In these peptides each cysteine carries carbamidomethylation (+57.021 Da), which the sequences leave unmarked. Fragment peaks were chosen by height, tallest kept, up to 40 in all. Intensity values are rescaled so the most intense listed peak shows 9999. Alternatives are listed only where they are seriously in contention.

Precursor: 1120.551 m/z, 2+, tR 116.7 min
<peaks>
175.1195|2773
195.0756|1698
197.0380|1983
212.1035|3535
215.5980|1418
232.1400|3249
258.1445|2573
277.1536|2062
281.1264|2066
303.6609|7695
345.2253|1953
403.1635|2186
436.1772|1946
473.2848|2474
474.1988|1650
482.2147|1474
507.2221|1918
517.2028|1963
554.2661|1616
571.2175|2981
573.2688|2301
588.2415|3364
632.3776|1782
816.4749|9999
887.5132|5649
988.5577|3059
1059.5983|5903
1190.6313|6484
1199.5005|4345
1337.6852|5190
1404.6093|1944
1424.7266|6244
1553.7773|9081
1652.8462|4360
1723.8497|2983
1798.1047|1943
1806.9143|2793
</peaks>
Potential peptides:
* NPSAM(+15.99)AVESFMATAPFVQIGR: highly likely
PTMs: oxidation on M5
Chemical formula: C98H154N26O30S2
Calculated monoisotopic mass: 2239.0766 Da
Matched intensity: 74%
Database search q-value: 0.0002
Source protein: Transmembrane protein 43 (TMEM43, Q9BTV4)
Protein's organism: Homo sapiens
Precursor neutral mass: 2239.087 Da
Order not fixed by the main ion series: N1-P2, S3-M5, P15-V17
Matched peaks: 175.1195 y_1 | 232.1400 y_2 | 345.2253 y_3 | 473.2848 y_4 | 816.4749 y_7 | 887.5132 y_8 | 988.5577 y_9 | 1059.5983 y_10 | 1190.6313 y_11 | 1337.6852 y_12 | 1424.7266 y_13 | 1553.7773 y_14 | 1652.8462 y_15 | 1723.8497 y_16 | 212.1035 b_2 | 517.2028 b_5 | 588.2415 b_6 | 1806.9143 y_17-CH4SO | 195.0756 b_2-NH3 | 281.1264 b_3-H2O | 571.2175 b_6-NH3 | 403.1635 int(PSAM(+15.99)) | 474.1988 int(PSAM(+15.99)A) | 573.2688 int(PSAM(+15.99)AV)

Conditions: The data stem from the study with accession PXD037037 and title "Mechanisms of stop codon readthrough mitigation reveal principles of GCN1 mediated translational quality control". The study's record names Caenorhabditis elegans and Homo sapiens. The proteins underwent trypsin digestion. These are HCD spectra acquired on Q Exactive HF.